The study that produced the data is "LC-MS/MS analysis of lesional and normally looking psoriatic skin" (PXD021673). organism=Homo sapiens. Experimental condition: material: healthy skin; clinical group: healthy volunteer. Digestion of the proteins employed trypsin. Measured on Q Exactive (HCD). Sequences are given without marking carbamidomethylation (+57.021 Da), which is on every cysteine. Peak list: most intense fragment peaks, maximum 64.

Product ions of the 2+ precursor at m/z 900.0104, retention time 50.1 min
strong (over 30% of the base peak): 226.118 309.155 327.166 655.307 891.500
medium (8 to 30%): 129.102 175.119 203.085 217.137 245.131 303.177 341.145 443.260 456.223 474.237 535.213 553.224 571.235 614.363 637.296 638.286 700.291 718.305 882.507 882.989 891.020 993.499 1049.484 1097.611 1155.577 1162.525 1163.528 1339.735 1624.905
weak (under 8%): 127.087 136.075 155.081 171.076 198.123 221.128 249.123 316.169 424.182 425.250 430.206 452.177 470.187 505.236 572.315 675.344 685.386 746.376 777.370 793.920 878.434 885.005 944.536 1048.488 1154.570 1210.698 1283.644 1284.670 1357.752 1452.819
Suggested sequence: NSKIEISELNRVIQR (0.90)
Monoisotopic mass: 1798.0061 Da | Precursor error: +0.1 ppm | Backbone bonds with an ion: 5 of 14 | Organism: Homo sapiens
Assigned peaks:
* 175.119 = y1
* 303.177 = y2
* 425.250 = b4-H2O
* 443.260 = b4
* 614.363 = y10++
* 685.386 = b6
* 891.500 = prec-NH3++
* 1097.611 = y9-NH3
* 1210.698 = y10-NH3
* 1339.735 = y11-NH3
* 1452.819 = y12-NH3
* 1624.905 = b14